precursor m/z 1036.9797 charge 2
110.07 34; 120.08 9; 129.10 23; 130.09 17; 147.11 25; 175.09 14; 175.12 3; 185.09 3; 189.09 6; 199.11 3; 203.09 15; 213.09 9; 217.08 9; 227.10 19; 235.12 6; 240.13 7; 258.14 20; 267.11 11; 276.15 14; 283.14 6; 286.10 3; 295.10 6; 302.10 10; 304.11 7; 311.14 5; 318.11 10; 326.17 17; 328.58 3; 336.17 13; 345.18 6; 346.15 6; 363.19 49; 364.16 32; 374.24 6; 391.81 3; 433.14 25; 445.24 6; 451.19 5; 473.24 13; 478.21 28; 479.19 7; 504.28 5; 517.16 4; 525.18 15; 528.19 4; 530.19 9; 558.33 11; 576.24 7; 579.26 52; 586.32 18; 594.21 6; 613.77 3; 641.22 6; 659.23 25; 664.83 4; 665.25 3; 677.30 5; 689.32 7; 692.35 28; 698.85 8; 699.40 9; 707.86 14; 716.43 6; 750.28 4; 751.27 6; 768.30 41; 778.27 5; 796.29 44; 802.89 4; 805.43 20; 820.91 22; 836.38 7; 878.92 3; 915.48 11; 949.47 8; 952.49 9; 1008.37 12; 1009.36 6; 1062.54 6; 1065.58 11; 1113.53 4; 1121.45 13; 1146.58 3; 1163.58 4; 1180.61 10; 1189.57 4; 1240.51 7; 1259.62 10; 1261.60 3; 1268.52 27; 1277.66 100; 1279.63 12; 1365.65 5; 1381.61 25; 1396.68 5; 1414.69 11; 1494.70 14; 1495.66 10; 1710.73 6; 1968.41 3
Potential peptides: {"MADDPEHPDLFLLTDSEK": "99%"}
Chemical formula: C90H137N21O33S
Bonds covered: 16 of 17
Source protein: Ras-specific guanine nucleotide-releasing factor RalGPS2 (RALGPS2, Q86X27)
Location: 526-543
Precursor neutral mass: 2071.945 Da
Residues whose order the peaks leave open: M1-A2
Assignments:
1277.66 → y11+
579.26 → y5+
363.19 → y3+
796.29 → b7+
768.30 → a7+
110.07 → H immonium
364.16 → PEH internal
692.35 → y6+
478.21 → y4+
1268.52 → b11+
147.11 → y1+
1381.61 → b12+
433.14 → b4+
659.23 → b6+
129.10 → y1-H2O+
820.91 → y14++
805.43 → y7+
258.14 → y2-H2O+
227.10 → PE internal
586.32 → PDLFL internal
326.17 → PDL internal
130.09 → y1-NH3+
203.09 → b2+
276.15 → y2+
707.86 → y12++
1494.70 → b13+
175.09 → a2+
473.24 → PDLF internal
1121.45 → b10+
1008.37 → b9+
1065.58 → y9+
267.11 → EH internal
318.11 → b3+
1180.61 → y10+
302.10 → ADD internal
213.09 → DP internal
120.08 → F immonium
530.19 → b5+
217.08 → TD internal
699.40 → PDLFLL internal
698.85 → y12-H2O++
479.19 → DPEH internal
576.24 → PEHPD internal
304.11 → TDS internal
345.18 → y3-H2O+
641.22 → b6-H2O+
189.09 → TD-CO internal
346.15 → PEH-H2O internal
235.12 → HP internal
374.24 → LFL internal
1163.58 → y10-NH3+
286.10 → TDS-H2O internal
185.09 → DP-CO internal
199.11 → PE-CO internal

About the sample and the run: The specimen is from Homo sapiens. Experimental condition: clinical group: histologically normal; time: adult; material: B cells; extract: basic reversed-phase peptide fractionation; method: basic reversed-phase fractionation, LTQ Orbitrap Elite; fraction: 03. Fragmentation method: HCD.